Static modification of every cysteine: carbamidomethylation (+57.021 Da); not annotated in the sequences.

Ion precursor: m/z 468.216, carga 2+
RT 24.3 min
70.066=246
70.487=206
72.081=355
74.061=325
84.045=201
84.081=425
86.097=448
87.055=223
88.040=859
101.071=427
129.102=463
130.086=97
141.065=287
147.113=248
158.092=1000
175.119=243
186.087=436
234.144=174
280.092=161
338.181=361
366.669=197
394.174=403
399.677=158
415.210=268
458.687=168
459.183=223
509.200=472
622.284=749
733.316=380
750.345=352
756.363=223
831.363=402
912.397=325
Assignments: 147.113 = y1 +K, 234.144 = y2 +S, 394.174 = y3 +C, 509.200 = y4 +D, 622.284 = y5 +L, 750.345 = y6 +Q, 186.087 = b2 +NA, 129.102 = y1-H2O, 130.086 = y1-NH3, 733.316 = y6-NH3, 366.669 = y6-H2O++, 87.055 = a1, 158.092 = a2, 84.045 = imm(Q-NH3), 84.081 = imm(K-NH3), 86.097 = imm(L/I), 88.040 = imm(D), 101.071 = imm(Q)
Peptide call: NAQLDCSK
Confidence: 99%
Modified residues: only the fixed ones
Theoretical neutral mass: 934.4178 Da
Bond coverage: 6 of 7
From protein: Methionine adenosyltransferase 2 subunit beta (MAT2B, Q9NZL9)
Taxon: Homo sapiens
Neutral mass: 934.417 Da

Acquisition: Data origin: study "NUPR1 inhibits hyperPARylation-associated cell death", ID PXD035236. The biological material was derived from Homo sapiens. Conditions of this sample: strain: MiaPaCa-2; material: cell lysate immunoprecipitate; genotype: GFP-NUPR1 overexpression; treatment: glucose starvation; time: 24 h; extract: anti-GFP immunoprecipitation (GFP-Trap). The proteins had been digested by trypsin. Data were collected with HCD fragmentation on Q Exactive Plus.